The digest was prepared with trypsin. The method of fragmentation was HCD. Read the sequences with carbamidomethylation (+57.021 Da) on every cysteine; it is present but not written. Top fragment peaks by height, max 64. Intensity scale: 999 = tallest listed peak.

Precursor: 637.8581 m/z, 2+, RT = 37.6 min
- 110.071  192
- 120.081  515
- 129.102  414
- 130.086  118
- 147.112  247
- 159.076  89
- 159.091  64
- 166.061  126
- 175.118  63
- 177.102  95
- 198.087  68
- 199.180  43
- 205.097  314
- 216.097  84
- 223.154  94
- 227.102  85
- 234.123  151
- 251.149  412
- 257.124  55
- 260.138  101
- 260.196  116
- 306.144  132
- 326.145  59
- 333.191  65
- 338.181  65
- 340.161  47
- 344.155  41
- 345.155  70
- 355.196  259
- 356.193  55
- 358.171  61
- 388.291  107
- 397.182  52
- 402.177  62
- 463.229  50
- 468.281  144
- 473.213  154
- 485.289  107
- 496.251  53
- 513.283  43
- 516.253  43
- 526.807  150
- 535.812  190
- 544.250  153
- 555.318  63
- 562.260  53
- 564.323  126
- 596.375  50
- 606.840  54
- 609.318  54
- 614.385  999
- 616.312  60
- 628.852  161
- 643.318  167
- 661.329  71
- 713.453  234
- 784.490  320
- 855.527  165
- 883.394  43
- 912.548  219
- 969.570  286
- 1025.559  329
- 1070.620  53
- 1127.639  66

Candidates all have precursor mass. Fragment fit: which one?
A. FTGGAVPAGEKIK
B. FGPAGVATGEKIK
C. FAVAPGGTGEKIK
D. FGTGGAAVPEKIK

D. b and y ion matches: 9 for A, 8 for B, 5 for C and 18 for D.

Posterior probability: 99%
Annotation: 120.081 (imm. F), 129.102 (y1-H2O), 130.086 (y1-NH3), 147.112 (y1), 159.076 (internal GT), 177.102 (a2), 198.087 (internal GTG-H2O), 205.097 (b2), 216.097 (internal GTG), 227.102 (internal PE), 257.124 (internal GGAA), 260.196 (y2), 306.144 (b3), 345.155 (b4-H2O), 355.196 (internal PEK), 388.291 (y3), 402.177 (b5-H2O), 468.281 (internal PEKI), 473.213 (b6-H2O), 485.289 (y10++), 526.807 (y11-H2O++), 535.812 (y11++), 544.250 (b7-H2O), 555.318 (y12-H2O++), 562.260 (b7), 564.323 (y12++), 596.375 (y5-H2O), 614.385 (y5), 628.852 (prec-H2O++), 643.318 (b8-H2O), 661.329 (b8), 713.453 (y6), 784.490 (y7), 855.527 (y8), 912.548 (y9), 969.570 (y10), 1070.620 (y11), 1127.639 (y12)